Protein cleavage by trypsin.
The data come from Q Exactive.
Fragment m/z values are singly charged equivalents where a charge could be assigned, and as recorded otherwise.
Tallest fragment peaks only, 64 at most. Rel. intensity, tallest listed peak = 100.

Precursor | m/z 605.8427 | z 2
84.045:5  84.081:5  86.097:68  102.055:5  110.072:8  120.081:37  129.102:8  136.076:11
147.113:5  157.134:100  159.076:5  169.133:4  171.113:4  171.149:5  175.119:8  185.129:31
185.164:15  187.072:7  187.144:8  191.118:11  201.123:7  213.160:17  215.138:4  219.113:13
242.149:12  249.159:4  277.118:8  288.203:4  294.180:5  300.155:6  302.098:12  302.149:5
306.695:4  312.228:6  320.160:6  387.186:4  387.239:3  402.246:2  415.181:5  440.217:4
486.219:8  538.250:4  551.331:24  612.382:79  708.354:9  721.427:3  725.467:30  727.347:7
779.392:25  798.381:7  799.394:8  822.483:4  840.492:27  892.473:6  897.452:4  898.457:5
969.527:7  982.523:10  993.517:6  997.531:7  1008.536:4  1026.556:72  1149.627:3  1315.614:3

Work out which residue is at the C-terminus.
R, arginine.

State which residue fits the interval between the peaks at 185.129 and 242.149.
The gap comes to 57.020. The residue that fits is glycine (G), residue mass 57.021.

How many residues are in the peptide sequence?
Number of residues: 11.

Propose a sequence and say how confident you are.
* AIGEDLPINIR, 0.99

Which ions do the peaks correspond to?
84.045 immonium E-H2O, 86.097 immonium L/I, 102.055 immonium E, 157.134 a2, 159.076 internal-GE-CO, 171.113 internal-IG, 175.119 y1, 185.129 b2, 187.072 internal-GE, 242.149 b3, 288.203 y2, 300.155 internal-IGE, 302.098 internal-GED, 306.695 y5²⁺, 402.246 y3, 415.181 internal-IGED, 486.219 b5, 612.382 y5, 725.467 y6, 822.483 y7-H2O, 840.492 y7, 969.527 y8, 1026.556 y9

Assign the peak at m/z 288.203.
You are looking at y2 at m/z 288.203, which corresponds to the last 2 residues (IR), charge 1+.

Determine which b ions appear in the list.
b2, b3 and b5.